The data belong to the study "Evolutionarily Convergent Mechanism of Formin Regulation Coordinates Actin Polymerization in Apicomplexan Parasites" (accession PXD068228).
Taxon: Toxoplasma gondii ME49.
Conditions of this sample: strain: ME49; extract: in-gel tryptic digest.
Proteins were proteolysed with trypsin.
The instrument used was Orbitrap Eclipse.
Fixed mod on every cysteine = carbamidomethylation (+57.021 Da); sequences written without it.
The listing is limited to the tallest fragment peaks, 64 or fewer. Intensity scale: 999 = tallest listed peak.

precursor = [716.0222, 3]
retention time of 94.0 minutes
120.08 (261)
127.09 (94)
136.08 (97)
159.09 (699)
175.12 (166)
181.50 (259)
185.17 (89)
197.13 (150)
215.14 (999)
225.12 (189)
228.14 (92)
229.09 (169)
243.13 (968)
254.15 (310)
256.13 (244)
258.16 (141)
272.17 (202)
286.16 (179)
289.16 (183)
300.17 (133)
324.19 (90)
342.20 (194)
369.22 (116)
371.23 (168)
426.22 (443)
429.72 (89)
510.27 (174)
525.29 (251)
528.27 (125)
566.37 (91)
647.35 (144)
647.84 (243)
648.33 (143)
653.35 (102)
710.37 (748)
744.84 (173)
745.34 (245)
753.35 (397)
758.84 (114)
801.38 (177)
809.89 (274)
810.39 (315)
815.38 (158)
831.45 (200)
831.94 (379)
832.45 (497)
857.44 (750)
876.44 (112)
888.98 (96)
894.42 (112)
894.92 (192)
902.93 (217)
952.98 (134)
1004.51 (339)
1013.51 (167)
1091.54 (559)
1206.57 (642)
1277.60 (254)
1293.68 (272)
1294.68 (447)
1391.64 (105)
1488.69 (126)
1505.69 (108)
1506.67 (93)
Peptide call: ELVWLNNADSFFGQVHNR
Confidence: firm
Alternatives: none
Elemental formula: C97H140N28O28; Theoretical neutral mass: 2145.0392 Da; Intensity explained: 67%; Backbone bonds with an ion: 16 of 17; Source protein: FHA domain-containing protein (TGME49_267600, S8EYV9); Location: 105-122; Taxon: Toxoplasma gondii; Measured neutral mass: 2145.045 Da; Order not fixed by the main ion series: E1-L2
Annotation:
175.12,y1
289.16,y2
426.22,y3
525.29,y4
653.35,y5
710.37,y6
857.44,y7
1004.51,y8
1091.54,y9
1206.57,y10
1277.60,y11
1391.64,y12
1505.69,y13
753.35,y13++
809.89,y14++
902.93,y15++
243.13,b2
342.20,b3
744.84,y13-NH3++
801.38,y14-NH3++
894.42,y15-NH3++
225.12,b2-H2O
324.19,b3-H2O
510.27,b4-H2O
215.14,a2
228.14,internal LN
229.09,internal NN
258.16,internal VW-CO
286.16,internal VW
300.17,internal WL
120.08,F immonium
159.09,W immonium
745.34,y13-NH3++ M+1
810.39,y14++ M+1
894.92,y15-NH3++ M+1